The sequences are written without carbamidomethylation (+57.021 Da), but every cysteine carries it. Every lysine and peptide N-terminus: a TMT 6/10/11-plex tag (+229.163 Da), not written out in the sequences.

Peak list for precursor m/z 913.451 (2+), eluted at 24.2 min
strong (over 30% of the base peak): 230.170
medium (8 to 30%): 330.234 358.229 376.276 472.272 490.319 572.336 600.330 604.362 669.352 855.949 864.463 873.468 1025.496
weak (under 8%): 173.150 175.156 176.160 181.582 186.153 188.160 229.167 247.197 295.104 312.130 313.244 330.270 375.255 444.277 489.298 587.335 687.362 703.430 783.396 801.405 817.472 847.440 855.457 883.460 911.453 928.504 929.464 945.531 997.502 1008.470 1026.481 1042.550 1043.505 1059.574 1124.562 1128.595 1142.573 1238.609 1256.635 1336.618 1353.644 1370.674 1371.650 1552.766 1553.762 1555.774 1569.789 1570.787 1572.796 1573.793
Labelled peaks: [(230.170, "cleaved tag"), (330.234, "a1"), (358.229, "b1"), (376.276, "y1"), (444.277, "a2"), (472.272, "b2"), (490.319, "y2"), (572.336, "a3"), (587.335, "y3-NH3"), (600.330, "b3"), (604.362, "y3"), (669.352, "b4-H3PO4"), (703.430, "y4"), (783.396, "b5-H3PO4"), (817.472, "y5"), (864.463, "precursor-H3PO4++"), (911.453, "b6-H3PO4"), (928.504, "y6-NH3"), (945.531, "y6"), (1025.496, "b7-H3PO4"), (1042.550, "y7-NH3"), (1059.574, "y7"), (1124.562, "b8-H3PO4"), (1128.595, "y8-H3PO4"), (1238.609, "b9-H3PO4"), (1336.618, "y9-H2O")]
Likeliest peptide: QNQS(+79.97)NQNVNNK
P(correct): 99%
Modifications: phosphorylation on S4; Molecular formula: C65[13C]8H123N22[15N]2O28P; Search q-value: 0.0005; Protein match: Polyadenylate-binding protein-interacting protein 1, putative (PF3D7_1107300, Q8IIS9); Organism: Plasmodium falciparum; Measured neutral mass: 1824.887 Da

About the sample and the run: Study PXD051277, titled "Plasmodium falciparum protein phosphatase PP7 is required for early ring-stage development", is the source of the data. Biological source: Plasmodium falciparum 3D7. Saponin-lysed schizont pellets, urea lysis, LysC/trypsin digestion, TMT10plex labelling and pooling, SMOAC (TiO2 then Fe-NTA) phosphopeptide enrichment, basic reversed-phase fractionation; Orbitrap Eclipse with HCD MS2 or SPS-MS3 acquisition. Sample conditions: strain: 3D7 DiCre PP7-HA:loxP; material: schizonts (saponin-lysed parasite pellet); medium: RPMI 1640 with Albumax II in human erythrocytes; extract: SMOAC phosphopeptide enrichment, basic reversed-phase fractionation; tmt channels: vehicle (DMSO) vs rapamycin-induced PP7 disruption, 5 each; fraction: fraction 4. The enzyme used for digestion was trypsin. MS instrument: Orbitrap Eclipse | fragmentation: HCD.